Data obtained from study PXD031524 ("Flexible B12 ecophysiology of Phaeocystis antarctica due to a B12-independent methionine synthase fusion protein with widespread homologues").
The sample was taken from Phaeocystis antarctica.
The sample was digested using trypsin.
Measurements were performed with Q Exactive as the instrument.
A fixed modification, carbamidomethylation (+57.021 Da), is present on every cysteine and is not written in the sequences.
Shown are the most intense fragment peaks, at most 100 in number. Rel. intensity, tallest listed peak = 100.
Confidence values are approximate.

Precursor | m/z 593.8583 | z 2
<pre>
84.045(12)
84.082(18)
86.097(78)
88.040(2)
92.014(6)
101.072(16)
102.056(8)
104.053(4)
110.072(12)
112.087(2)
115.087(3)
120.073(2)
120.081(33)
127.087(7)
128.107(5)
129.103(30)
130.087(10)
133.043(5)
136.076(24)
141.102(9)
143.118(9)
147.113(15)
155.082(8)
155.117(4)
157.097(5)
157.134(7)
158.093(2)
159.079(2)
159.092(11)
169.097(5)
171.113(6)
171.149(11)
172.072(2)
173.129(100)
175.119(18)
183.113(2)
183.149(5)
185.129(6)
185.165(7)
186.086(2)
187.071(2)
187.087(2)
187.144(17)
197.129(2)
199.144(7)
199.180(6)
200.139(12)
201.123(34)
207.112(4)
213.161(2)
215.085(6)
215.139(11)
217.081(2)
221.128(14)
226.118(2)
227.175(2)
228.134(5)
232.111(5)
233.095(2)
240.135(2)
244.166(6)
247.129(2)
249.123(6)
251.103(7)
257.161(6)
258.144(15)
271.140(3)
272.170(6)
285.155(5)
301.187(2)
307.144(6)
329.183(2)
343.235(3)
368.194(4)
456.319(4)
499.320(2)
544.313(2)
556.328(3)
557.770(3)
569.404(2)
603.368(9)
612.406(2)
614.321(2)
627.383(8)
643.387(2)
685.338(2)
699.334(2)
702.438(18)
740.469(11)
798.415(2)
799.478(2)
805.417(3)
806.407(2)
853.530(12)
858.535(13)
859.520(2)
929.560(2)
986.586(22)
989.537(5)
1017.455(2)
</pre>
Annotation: 247.129 y(2) | 603.368 y(5) | 702.438 y(6) | 858.535 y(8) | 929.560 y(9) | 986.586 y(10) | 201.123 b(2) | 258.144 b(3) | 329.183 b(4) | 499.320 y(4)-NH3 | 183.113 b(2)-H2O | 240.135 b(3)-H2O | 368.194 b(5)-H2O | 173.129 a(2) | 301.187 a(4) | 186.086 internal-GAG | 228.134 internal-VGA | 285.155 internal-VGAG | 343.235 internal-VSK[Dimethyl] | 456.319 internal-VSK[Dimethyl]I | 86.097 imm. L/I | 88.040 imm. D
ID: TVGAGVVSK[Dimethyl]ILD (85%)
Modifications: dimethylation on K9
Formula: C53H95N13O17
Bonds covered: 6 of 11
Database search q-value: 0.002
Protein's organism: Phaeocystis antarctica
Measured neutral mass: 1185.702 Da
Residues the ladder does not order: T1-V2, G5-V6, S8-I10, L11-D12